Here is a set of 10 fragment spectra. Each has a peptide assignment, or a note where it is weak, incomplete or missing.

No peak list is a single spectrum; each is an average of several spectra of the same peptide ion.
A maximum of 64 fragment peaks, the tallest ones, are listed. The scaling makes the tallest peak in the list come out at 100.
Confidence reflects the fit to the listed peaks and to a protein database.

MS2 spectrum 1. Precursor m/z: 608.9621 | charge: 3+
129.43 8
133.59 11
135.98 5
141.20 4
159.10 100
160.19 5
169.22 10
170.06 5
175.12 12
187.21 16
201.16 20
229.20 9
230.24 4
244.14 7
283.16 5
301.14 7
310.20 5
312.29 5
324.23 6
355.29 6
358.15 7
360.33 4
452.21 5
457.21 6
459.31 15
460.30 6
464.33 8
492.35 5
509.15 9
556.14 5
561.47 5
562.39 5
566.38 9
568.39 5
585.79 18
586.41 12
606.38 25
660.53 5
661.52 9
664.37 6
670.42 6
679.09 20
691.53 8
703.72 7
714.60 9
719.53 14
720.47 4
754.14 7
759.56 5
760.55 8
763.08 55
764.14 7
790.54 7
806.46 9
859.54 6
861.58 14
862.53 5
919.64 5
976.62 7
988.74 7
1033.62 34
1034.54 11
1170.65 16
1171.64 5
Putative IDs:
#1 GGWPAWHGDAALFFHR 99%
What each peak is: 175.12: y1; 312.29: y2; 459.31: y3; 606.38: y4; 719.53: y5; 360.33: y5++; 790.54: y6; 861.58: y7; 976.62: y8; 1033.62: y9; 1170.65: y10; 585.79: y10++; 679.09: y11++; 714.60: y12++; 763.08: y13++; 301.14: b3; 283.16: b3-H2O; 159.10: immonium W; 460.30: y3 isotope; 720.47: y5 isotope; 862.53: y7 isotope; 1034.54: y9 isotope; 1171.64: y10 isotope

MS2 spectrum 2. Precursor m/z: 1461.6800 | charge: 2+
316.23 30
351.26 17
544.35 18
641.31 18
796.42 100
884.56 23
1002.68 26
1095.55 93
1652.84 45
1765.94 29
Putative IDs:
#1 IEDAVDGAISWLDSNQLAEVEEFEDK 60%
What each peak is: 796.42: y6; 1095.55: y9; 1652.84: y14; 1765.94: y15; 884.56: b9

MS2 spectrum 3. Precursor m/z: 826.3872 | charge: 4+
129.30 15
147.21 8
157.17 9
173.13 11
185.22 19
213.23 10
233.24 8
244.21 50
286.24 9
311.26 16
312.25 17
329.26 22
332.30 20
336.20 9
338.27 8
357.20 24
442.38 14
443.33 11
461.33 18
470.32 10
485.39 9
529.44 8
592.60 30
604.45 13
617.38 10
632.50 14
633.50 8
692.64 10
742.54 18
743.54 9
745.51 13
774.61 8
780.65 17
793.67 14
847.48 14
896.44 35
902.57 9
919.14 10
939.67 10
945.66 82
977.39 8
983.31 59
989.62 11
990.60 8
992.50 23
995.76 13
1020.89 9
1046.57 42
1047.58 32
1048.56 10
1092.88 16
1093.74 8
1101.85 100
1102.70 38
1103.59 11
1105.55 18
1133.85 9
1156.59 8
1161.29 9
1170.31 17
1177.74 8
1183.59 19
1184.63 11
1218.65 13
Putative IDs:
#1 GDALLFFSLHPDSTTDSDSLHGSC[Carbamidomethyl]PAIEGQK 99%
What each peak is: 147.21: y1; 332.30: y3; 461.33: y4; 742.54: y7; 902.57: y8; 989.62: y9; 1046.57: y10; 1183.59: y11; 592.60: y11++; 692.64: y13++; 793.67: y15++; 995.76: y19++; 1101.85: y21++; 1170.31: y22++; 780.65: y22+++; 847.48: y24+++; 896.44: y25+++; 1020.89: y28+++; 173.13: b2; 244.21: b3; 357.20: b4; 470.32: b5; 617.38: b6; 1161.29: y22-H2O++; 329.26: a4; 442.38: a5; 743.54: y7 isotope; 990.60: y9 isotope; 1047.58: y10 isotope; 1184.63: y11 isotope

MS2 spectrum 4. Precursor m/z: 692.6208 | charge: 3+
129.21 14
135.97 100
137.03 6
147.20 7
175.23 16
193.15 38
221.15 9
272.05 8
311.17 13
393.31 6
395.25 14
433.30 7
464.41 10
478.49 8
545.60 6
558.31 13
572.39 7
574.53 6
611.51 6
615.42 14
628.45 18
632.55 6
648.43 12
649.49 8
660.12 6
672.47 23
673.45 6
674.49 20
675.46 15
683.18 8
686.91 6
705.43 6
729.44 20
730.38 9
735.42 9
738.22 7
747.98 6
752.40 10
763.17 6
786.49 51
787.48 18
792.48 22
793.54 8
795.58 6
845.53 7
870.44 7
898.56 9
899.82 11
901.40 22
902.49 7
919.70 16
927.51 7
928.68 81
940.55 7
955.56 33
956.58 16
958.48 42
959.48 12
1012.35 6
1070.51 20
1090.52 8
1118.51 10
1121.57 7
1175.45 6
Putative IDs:
#1 GYGGGRDEYYGN[Deamidated]GGGGYGYR 99%
What each peak is: 175.23: y1; 395.25: y3; 558.31: y4; 615.42: y5; 672.47: y6; 729.44: y7; 786.49: y8; 901.40: y9; 958.48: y10; 1121.57: y11; 899.82: y17++; 928.68: y18++; 221.15: b2; 792.48: b8; 955.56: b9; 478.49: b9++; 1118.51: b10; 1175.45: b11; 674.49: b13++; 919.70: y18-H2O++; 193.15: a2; 927.51: a9; 686.91: p-H2O+++; 673.45: y6 isotope; 730.38: y7 isotope; 787.48: y8 isotope; 793.54: b8 isotope; 902.49: y9 isotope; 956.58: b9 isotope; 959.48: y10 isotope

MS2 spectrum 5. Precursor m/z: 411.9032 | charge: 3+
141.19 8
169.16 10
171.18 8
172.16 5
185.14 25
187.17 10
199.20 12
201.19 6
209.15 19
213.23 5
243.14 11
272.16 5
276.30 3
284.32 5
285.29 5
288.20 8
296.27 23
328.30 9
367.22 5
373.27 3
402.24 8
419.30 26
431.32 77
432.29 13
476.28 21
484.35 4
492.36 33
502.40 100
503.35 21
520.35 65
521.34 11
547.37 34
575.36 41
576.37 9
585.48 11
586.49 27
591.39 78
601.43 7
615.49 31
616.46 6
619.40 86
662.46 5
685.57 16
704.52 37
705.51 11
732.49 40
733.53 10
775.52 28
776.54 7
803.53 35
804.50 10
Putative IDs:
#1 FRDTVLALGGGK 90%
What each peak is: 431.32: y5; 502.40: y6; 615.49: y7; 419.30: b3; 520.35: b4; 619.40: b5; 732.49: b6; 803.53: b7; 187.17: y2-NH3; 601.43: b5-H2O; 276.30: a2; 492.36: a4; 402.24: b3-NH3 or b7++; 432.29: y5 isotope; 521.34: b4 isotope; 616.46: y7 isotope; 733.53: b6 isotope; 804.50: b7 isotope

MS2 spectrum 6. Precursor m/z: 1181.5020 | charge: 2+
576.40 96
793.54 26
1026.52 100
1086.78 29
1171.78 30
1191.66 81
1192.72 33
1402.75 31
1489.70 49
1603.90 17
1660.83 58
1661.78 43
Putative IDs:
#1 GSIDGSGGAGNSNFDSFSEAGWSR 90%
What each peak is: 576.40: y5; 1026.52: y9; 1402.75: y12; 1489.70: y13; 1603.90: y14; 1660.83: y15; 793.54: y14-H2O++; 1661.78: y15 isotope

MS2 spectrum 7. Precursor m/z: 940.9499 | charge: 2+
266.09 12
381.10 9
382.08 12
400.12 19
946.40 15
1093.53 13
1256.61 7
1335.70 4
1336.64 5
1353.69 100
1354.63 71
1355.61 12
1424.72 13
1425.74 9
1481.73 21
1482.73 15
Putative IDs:
#1 FDHGAPYFTVTNGEVAR 90%
What each peak is: 946.40: y9; 1093.53: y10; 1256.61: y11; 1353.69: y12; 1424.72: y13; 1481.73: y14; 400.12: b3; 1335.70: y12-H2O; 1336.64: y12-NH3; 382.08: b3-H2O; 1354.63: y12 isotope; 1425.74: y13 isotope; 1482.73: y14 isotope

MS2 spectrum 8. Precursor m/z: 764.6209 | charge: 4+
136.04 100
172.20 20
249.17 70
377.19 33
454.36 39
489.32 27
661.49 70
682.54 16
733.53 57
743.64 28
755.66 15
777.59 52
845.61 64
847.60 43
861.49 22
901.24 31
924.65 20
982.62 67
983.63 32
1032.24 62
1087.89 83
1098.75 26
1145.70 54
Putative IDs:
#1 FDLVYIMIDEPDENTDYHIAHHIVR 90%
What each peak is: 661.49: y5; 845.61: y7; 982.62: y8; 1145.70: y9; 1087.89: y18++; 861.49: y21+++; 733.53: b6-H2O; 136.04: immonium Y; 983.63: y8 isotope

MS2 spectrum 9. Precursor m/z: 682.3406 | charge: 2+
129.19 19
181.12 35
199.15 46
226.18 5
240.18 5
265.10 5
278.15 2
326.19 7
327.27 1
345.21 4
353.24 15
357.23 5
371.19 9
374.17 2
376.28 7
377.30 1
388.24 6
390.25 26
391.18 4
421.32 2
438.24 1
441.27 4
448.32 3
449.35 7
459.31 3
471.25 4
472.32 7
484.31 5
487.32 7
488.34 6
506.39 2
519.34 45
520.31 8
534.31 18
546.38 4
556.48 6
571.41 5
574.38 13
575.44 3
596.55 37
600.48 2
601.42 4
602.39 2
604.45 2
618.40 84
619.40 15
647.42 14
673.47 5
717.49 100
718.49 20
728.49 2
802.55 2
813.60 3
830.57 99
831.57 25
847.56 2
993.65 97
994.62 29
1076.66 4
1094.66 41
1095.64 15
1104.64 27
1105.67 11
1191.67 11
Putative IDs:
#1 GDPTYLVVEQDK 99%
What each peak is: 390.25: y3; 519.34: y4; 618.40: y5; 717.49: y6; 830.57: y7; 993.65: y8; 1094.66: y9; 1191.67: y10; 596.55: y10++; 371.19: b4; 534.31: b5; 647.42: b6; 129.19: y1-H2O; 600.48: y5-H2O; 601.42: y5-NH3; 813.60: y7-NH3; 1076.66: y9-H2O; 353.24: b4-H2O; 728.49: b7-H2O; 506.39: a5; 673.47: p-H2O++; 391.18: y3 isotope; 520.31: y4 isotope; 602.39: y5-NH3 isotope; 619.40: y5 isotope; 718.49: y6 isotope; 831.57: y7 isotope; 994.62: y8 isotope; 1095.64: y9 isotope

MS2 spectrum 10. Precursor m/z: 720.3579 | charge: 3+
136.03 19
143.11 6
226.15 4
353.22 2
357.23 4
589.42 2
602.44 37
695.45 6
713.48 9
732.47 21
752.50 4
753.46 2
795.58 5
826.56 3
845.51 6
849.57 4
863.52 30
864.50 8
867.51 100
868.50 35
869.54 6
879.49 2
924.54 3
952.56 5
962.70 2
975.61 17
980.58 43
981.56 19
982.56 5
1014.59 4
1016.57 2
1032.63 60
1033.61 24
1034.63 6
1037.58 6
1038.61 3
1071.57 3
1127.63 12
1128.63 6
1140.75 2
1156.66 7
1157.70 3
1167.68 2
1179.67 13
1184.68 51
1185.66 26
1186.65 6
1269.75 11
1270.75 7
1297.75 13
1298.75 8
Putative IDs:
#1 FREVYGDLFGLMENELAR 99%
What each peak is: 602.44: y5; 975.61: y8; 1032.63: y9; 1179.67: y10; 863.52: y15++; 695.45: b5; 752.50: b6; 867.51: b7; 980.58: b8; 1127.63: b9; 1184.68: b10; 1297.75: b11; 713.48: y6-H2O; 845.51: y7-NH3; 1014.59: y9-H2O; 849.57: b7-H2O; 1167.68: b10-NH3; 952.56: a8; 1269.75: a11; 136.03: immonium Y; 753.46: b6 isotope; 868.50: b7 isotope; 981.56: b8 isotope; 1033.61: y9 isotope; 1128.63: b9 isotope; 1185.66: b10 isotope; 1298.75: b11 isotope

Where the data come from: In terms of species, the sample is from Zea mays. Fragmented using HCD. MS2 resolution: low (0.5 m/z tolerance).